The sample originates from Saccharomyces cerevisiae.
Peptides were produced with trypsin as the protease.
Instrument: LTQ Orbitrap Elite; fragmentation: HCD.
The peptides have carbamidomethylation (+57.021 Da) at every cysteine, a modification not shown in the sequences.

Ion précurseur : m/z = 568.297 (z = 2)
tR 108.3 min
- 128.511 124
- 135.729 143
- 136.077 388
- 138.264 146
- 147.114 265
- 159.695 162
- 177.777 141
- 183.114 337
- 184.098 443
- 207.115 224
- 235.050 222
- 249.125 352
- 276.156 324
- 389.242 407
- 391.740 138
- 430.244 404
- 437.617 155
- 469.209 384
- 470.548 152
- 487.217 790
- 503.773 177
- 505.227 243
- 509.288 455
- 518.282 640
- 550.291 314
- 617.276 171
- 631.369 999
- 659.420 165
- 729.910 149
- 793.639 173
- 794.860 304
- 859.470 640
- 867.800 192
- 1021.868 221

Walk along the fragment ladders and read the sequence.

Precursor: m/z 568.297; charge: 2+; neutral mass: 1134.579 Da.

y series from the C-terminal end, starting value H2O + H+ (19.018):
y1 147.114: +128.096 = K
y2 276.156: +129.042 = E
y3 389.242: +113.086 = L/I
y4 518.282: +129.040 = E
y5 631.369: +113.087 = L/I
y? 859.470: +228.101 = a gap, perhaps D + L/I, or E + V, or M + P, or N + N
Interval from the last y ion to the full peptide (MH+): 276.12 = a gap, perhaps E + F

The steps fix <276.12><228.101>LELEK, where a mass stands for residues that they leave open. Leu and Ile weigh the same, so both are written L.

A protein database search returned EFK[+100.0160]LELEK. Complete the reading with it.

Gap 276.12 -> EF (276.111)
Gap 228.101 -> K[+100.0160] (228.111)
The whole peptide comes to 1134.581 Da, against 1134.579 measured.

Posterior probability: 99%
Matched peaks: 147.114 (y1), 249.125 (a2), 276.156 (y2), 389.242 (y3), 430.244 (y6²⁺), 487.217 (b3-H2O), 503.773 (y7²⁺), 505.227 (b3), 518.282 (y4), 631.369 (y5), 859.470 (y6)